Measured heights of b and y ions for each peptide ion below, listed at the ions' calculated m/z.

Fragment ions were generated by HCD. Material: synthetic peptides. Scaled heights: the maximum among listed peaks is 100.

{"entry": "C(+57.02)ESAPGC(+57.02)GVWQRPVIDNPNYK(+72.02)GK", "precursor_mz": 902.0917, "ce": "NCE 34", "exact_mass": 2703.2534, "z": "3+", "data": {"147.113": [100, "y1"],"204.134": [48, "y2"],"404.250": [53, "y3"],"567.314": [33, "y4"],"778.409": [29, "y6"],"892.452": [51, "y7"],"1120.563": [31, "y9"],"1129.063": [35, "y19++"]}}

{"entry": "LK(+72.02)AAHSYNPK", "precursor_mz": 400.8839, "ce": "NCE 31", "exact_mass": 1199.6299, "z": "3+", "data": {"147.113": [44, "y1"],"244.166": [100, "y2"],"297.174": [37, "b5++"],"314.207": [30, "b2"],"340.690": [12, "b6++"],"373.185": [67, "y6++"],"385.245": [21, "b3"],"408.704": [23, "y7++"],"444.222": [87, "y8++"],"456.282": [8, "b4"],"479.243": [8, "b8++"],"521.272": [15, "y4"],"527.769": [6, "b9++"],"544.280": [96, "y9++"],"608.304": [61, "y5"],"680.373": [6, "b6"],"745.363": [23, "y6"],"816.400": [29, "y7"],"887.437": [2, "y8"],"957.479": [2, "b8"]}}

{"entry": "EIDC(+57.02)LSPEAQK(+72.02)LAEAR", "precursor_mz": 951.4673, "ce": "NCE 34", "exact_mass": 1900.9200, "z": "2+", "data": {"175.119": [11, "y1"],"243.134": [5, "b2"],"246.156": [12, "y2"],"358.161": [3, "b3"],"375.199": [6, "y3"],"446.236": [8, "y4"],"559.320": [7, "y5"],"592.817": [6, "y10++"],"636.333": [1, "y11++"],"759.436": [8, "y6"],"887.495": [8, "y7"],"958.532": [15, "y8"],"1087.574": [5, "y9"],"1184.627": [100, "y10"],"1271.659": [65, "y11"],"1384.743": [13, "y12"]}}

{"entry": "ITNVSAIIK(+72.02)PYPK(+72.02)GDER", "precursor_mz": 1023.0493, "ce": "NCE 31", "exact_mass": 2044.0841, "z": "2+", "data": {"175.119": [28, "y1"],"215.139": [3, "b2"],"304.162": [23, "y2"],"329.182": [3, "b3"],"419.188": [12, "y3"],"428.250": [5, "b4"],"476.210": [9, "y4"],"586.320": [5, "b6"],"676.326": [2, "y5"],"699.404": [18, "b7"],"773.379": [11, "y6"],"812.488": [2, "b8"],"966.507": [10, "y16++"],"1012.604": [4, "b9"],"1033.495": [100, "y8"],"1233.611": [37, "y9"],"1346.695": [36, "y10"],"1459.779": [12, "y11"],"1530.816": [10, "y12"],"1617.848": [19, "y13"]}}